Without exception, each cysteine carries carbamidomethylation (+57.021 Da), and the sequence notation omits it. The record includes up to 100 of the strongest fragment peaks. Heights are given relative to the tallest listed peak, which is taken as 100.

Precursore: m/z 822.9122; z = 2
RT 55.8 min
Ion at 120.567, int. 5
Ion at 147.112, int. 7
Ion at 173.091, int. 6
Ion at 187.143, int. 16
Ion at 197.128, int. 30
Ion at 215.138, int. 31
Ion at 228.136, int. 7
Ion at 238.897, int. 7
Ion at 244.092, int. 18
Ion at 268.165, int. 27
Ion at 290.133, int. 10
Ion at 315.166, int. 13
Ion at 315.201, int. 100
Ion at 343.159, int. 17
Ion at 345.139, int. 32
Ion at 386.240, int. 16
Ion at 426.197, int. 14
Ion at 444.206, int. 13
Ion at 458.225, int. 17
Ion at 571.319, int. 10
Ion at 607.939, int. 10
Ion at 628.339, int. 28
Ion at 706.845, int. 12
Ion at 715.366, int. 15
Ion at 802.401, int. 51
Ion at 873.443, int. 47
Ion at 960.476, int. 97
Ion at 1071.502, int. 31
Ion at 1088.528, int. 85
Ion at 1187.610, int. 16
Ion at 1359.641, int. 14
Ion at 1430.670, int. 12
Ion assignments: y1 +K = 147.11; y3 +PA = 315.20; y4 +A = 386.24; y7 +GGA = 571.32; y8 +G = 628.34; y9 +S = 715.37; y10 +S = 802.40; y11 +A = 873.44; y12 +S = 960.48; y13 +Q = 1088.53; y14 +V = 1187.61; y16 +GD = 1359.64; y17 +A = 1430.67; b2 +IT = 215.14; b5 +AGD = 458.23; y13-NH3 = 1071.50; y17-H2O++ = 706.85; b2-H2O = 197.13; b3-H2O = 268.17; a2 = 187.14; TA internal = 173.09; VQ internal = 228.14; AGD internal = 244.09; VQS internal = 315.17; DVQ internal = 343.16; TAGD internal = 345.14
Assignment: ITAGDVQSASSGGGAAPAK (99%)
Elemental formula: C67H113N21O27; Theoretical neutral mass: 1643.8115 Da; Matched intensity: 93%; Bond coverage: 13 of 18; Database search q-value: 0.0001; Neutral mass: 1643.810 Da; Residues whose order the peaks leave open: I1-T2, G4-D5, G13-A15, P17-A18

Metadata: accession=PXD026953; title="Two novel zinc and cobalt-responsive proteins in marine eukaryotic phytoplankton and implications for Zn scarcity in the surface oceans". Conditions of this sample: organism: Thalassiosira pseudonana; strain: CCMP1335; material: whole cells; treatment: zinc added (no cobalt); time: log phase; medium: EDTA-buffered trace metal seawater medium. The digestion used trypsin. Measured on Q Exactive.